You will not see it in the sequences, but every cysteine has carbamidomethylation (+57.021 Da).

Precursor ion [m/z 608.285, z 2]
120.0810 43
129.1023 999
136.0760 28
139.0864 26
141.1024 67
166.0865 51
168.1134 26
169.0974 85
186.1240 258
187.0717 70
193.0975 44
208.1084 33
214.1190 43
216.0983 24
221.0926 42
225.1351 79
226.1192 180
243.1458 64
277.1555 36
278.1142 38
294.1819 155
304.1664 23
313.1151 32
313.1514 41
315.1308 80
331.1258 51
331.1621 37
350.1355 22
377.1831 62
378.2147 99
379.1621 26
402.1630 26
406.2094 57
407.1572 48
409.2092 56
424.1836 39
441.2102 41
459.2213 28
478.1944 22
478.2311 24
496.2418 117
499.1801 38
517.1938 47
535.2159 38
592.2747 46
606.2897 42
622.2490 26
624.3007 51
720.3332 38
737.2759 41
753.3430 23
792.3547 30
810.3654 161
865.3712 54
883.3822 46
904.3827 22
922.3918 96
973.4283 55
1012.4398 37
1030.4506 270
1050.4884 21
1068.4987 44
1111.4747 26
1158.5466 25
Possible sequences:
- GKGYGEQSDKF | 0.99
Chemical formula: C53H78N14O19; Matched intensity: 63%; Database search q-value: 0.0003; Source protein: Phosphoethanolamine N-methyltransferase 2 (pmt-2, Q22993); Location: 330-340
Explained peaks: immonium F 120.0810; immonium Y 136.0760; y1 166.0865; b2-H2O 168.1134; b2-NH3 169.0974; b2 186.1240; int(GE) 187.0717; int(GY-CO) 193.0975; int(QS) 216.0983; int(GY) 221.0926; b3-H2O 225.1351; b3-NH3 226.1192; b3 243.1458; y2-NH3 277.1555; int(GYG) 278.1142; y2 294.1819; int(QSD-H2O) 313.1151; int(SDK-H2O) 313.1514; int(GEQ) 315.1308; int(QSD) 331.1258; int(SDK) 331.1621; int(YGE) 350.1355; a4 378.2147; int(GEQS) 402.1630; b4 406.2094; int(GYGE) 407.1572; y3 409.2092; int(QSDK) 459.2213; int(YGEQ) 478.1944; y4-H2O 478.2311; y4 496.2418; b6 592.2747; y5-H2O 606.2897; y5 624.3007; b7 720.3332; y6 753.3430; y7-H2O 792.3547; y7 810.3654; b9-H2O 904.3827; b9 922.3918; y8 973.4283; y9-H2O 1012.4398; y9 1030.4506; b10 1050.4884; y10 1158.5466

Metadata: The sample analysed here came from Caenorhabditis elegans. Protease used: chymotrypsin.